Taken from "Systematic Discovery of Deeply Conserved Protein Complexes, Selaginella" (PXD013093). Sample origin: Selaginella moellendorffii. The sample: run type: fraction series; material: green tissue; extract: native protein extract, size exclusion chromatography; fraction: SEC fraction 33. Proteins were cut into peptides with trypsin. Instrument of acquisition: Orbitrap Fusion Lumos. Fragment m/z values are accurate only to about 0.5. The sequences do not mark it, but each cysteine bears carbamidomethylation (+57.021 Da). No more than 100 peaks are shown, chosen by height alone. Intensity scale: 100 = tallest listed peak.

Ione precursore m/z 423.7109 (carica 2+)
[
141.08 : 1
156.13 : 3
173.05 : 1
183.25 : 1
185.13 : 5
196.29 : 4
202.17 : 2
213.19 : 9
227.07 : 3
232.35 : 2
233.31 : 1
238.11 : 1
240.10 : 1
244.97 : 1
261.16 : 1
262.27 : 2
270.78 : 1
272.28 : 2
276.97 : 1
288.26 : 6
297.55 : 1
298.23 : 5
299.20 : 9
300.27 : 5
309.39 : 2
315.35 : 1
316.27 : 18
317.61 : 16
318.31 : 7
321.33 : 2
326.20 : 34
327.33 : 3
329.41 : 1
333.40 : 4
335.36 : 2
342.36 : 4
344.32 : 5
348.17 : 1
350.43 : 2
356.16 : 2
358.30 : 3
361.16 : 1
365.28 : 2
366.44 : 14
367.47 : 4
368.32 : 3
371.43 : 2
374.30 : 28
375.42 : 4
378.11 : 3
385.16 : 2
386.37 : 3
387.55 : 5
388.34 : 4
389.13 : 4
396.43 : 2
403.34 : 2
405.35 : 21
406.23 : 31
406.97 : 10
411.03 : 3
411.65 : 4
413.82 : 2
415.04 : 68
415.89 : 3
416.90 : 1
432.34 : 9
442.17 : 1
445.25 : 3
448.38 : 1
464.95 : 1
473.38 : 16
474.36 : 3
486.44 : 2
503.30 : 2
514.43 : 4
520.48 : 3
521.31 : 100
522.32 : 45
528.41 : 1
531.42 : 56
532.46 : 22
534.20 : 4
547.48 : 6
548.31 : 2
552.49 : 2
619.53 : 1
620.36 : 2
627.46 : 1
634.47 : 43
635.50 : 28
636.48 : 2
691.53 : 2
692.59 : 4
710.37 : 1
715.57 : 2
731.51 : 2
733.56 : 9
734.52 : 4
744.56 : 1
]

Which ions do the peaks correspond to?
156.13 [y1 +H]; 374.30 [y3 +FA]; 521.31 [y4 +F]; 634.47 [y5 +I]; 731.51 [y6 +P]; 366.44 [y6^2]; 213.19 [b2 +DP]; 326.20 [b3 +I]; 473.38 [b4 +F]; 620.36 [b5 +F]; 691.53 [b6 +A]; 185.13 [a2]; 298.23 [a3]; 415.04 [parent-18^2]; 375.42 [y3 13C]; 474.36 [b4 13C]; 522.32 [y4 13C]

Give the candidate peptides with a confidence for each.
- DPIFFAH [very high]

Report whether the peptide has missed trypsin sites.
None.

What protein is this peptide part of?
Tyrosinase copper-binding domain-containing protein (SELMODRAFT_164684, D8QTP9), residues 361 to 367; number of other genes with the same peptide: 1.

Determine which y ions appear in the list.
y1, y3, y4, y5 and y6.

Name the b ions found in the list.
b2, b3, b4, b5 and b6.